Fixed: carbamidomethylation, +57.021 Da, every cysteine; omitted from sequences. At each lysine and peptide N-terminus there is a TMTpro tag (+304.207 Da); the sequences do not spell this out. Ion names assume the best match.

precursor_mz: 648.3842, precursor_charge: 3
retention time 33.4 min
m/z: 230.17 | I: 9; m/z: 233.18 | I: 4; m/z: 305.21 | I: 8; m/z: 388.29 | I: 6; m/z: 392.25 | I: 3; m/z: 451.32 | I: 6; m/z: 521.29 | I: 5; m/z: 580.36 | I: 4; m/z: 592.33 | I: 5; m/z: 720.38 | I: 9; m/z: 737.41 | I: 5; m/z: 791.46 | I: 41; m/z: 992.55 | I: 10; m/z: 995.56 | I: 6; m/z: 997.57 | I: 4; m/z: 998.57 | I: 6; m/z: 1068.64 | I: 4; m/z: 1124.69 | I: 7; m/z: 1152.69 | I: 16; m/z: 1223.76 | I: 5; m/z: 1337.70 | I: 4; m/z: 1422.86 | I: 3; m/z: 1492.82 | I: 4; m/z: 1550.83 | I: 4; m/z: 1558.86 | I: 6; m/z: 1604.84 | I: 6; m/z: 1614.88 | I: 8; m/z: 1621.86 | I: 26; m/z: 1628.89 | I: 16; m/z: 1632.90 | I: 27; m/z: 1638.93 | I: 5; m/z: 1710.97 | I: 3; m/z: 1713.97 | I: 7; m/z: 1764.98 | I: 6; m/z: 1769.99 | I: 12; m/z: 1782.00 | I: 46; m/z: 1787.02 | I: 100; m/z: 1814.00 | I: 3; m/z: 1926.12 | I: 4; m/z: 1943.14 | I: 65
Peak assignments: y1 +K at 451.32, y2 +E at 580.36, y4 +PN at 791.46, y5 +K at 1223.76, y7 +AQ at 1422.86, b1 +S at 392.25, b2 +E at 521.29, b3 +A at 592.33, b4 +Q at 720.38, b5 +K at 1152.69, b8 +PNE at 1492.82, a5 at 1124.69, parent at 1943.14, whole tag at 305.21
Sequence: SEAQKPNEK, confident
Precursor mass error: +0.1 ppm | Backbone bonds with an ion: 7 of 8 | From protein: Hypoxia up-regulated protein 1 (Hyou1, Q63617) | Species: Rattus norvegicus | Residues whose order the peaks leave open: P6-N7

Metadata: Source species: Rattus norvegicus. Sample details: material: hippocampus; time: young adult (8 weeks old at start); tmt mix: ethanol gavage and water gavage rats; fraction: 2. The digesting enzyme was trypsin. Acquisition instrument: Q Exactive HF.